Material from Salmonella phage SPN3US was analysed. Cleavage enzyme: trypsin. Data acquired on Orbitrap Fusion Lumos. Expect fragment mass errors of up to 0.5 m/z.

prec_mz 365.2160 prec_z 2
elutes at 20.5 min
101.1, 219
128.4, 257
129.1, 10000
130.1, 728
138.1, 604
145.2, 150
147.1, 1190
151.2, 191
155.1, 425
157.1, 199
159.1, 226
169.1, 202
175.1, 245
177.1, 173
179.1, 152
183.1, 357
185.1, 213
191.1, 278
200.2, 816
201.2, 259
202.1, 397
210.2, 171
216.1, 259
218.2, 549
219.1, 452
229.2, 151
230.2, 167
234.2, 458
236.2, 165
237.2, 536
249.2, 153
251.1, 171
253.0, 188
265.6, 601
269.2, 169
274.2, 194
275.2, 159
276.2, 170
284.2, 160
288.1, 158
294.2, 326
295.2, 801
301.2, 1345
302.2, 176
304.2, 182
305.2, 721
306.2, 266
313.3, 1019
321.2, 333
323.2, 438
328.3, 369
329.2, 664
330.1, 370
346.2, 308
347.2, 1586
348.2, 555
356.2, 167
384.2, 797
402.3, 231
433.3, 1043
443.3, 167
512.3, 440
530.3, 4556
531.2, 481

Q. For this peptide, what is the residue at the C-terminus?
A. Lysine (K)

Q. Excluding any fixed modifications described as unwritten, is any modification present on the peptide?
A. No modifications to list.

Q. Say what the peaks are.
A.
- y1, 147.1
- y2, 218.2
- y3, 346.2
- y4, 433.3
- y5, 530.3
- b2, 200.2
- b4, 384.2
- y1-H2O, 129.1
- y3-NH3, 329.2
- b2-NH3, 183.1
- y5 M+1, 531.2

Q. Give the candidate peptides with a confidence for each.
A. {"AKPSQAK": "90%", "KAQPTGK": "5%"}
Different peptides fit this precursor.

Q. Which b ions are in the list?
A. b2 and b4.